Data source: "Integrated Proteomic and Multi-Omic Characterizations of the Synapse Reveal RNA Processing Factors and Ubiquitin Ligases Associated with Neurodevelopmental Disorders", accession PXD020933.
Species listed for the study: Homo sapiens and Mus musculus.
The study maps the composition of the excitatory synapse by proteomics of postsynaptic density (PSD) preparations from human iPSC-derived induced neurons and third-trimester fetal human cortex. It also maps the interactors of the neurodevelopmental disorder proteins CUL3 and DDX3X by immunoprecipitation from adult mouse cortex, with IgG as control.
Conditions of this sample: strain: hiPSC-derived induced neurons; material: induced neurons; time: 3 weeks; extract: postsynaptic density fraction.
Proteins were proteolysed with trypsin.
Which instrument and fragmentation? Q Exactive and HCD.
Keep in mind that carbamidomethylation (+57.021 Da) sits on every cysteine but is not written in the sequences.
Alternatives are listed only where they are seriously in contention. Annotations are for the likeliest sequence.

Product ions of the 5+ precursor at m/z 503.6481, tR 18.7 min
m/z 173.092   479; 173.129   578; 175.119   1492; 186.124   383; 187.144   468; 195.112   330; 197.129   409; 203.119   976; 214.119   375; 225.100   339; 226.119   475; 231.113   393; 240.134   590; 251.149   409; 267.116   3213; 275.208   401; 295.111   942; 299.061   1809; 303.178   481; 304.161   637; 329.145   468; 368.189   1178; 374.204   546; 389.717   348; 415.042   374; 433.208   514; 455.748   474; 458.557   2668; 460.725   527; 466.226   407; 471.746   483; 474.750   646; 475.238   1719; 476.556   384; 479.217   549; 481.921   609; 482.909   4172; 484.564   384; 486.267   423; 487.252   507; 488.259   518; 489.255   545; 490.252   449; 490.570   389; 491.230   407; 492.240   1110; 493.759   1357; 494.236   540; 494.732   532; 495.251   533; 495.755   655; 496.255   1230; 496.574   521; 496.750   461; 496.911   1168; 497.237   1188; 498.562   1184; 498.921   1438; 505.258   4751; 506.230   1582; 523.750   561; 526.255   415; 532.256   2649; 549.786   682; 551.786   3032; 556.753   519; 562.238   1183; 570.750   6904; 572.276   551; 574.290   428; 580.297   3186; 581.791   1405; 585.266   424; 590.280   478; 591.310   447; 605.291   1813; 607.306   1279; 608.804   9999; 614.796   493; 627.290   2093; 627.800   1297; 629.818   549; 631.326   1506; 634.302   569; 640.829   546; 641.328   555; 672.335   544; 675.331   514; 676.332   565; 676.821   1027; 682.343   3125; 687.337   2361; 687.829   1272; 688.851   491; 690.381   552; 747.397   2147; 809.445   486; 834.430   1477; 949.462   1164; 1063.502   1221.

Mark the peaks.
275.21 -> y2, 690.38 -> y6, 747.40 -> y7, 374.20 -> y7 2+, 834.43 -> y8, 949.46 -> y9, 475.24 -> y9 2+, 1063.50 -> y10, 532.26 -> y10 2+, 581.79 -> y11 2+, 631.33 -> y12 2+, 173.09 -> b3 2+, 506.23 -> b9 2+, 570.75 -> b10 2+, 627.29 -> b11 2+, 676.82 -> b12 2+, 466.23 -> y9-H2O 2+, 562.24 -> b10-NH3 2+, 329.15 -> VND internal

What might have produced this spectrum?
TKDEHAQSNEIVVNDSGSDNVKK
Reliability: very high
Competing matches: none close

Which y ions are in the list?
y2, y6, y7, y8, y9, y10, y11 and y12.

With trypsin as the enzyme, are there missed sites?
The enzyme failed to cut after K2 and K22, giving a count of 2.